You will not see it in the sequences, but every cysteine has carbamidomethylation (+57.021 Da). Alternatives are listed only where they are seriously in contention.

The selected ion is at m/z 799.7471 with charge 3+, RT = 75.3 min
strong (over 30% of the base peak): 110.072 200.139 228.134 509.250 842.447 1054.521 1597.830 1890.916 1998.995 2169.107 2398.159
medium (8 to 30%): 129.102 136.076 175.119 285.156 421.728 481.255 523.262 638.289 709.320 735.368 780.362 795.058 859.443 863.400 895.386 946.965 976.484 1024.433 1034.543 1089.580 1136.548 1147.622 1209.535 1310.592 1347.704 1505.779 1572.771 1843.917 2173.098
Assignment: NIGIGVISAHDALNYGCTGPVLR (90%)
Mods: only the fixed ones
Intensity explained: 21%
Bond coverage: 7 of 22
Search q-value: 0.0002
Neutral mass: 2396.219 Da
Order not fixed by the main ion series: N1-I2, I4-V6, I7-A9, H10-L13, N14-Y15, G16-L22
Annotated peaks: 110.072 -> imm(H); 136.076 -> imm(Y); 175.119 -> y1+; 200.139 -> a2+; 228.134 -> b2+; 285.156 -> b3+; 859.443 -> y8+; 1136.548 -> y10+; 1572.771 -> y14+; 1843.917 -> y17+

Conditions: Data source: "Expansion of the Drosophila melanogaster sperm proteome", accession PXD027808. The sample comes from Drosophila melanogaster. Proteins were cut into peptides with trypsin. The experiment used Q Exactive as its mass spectrometer.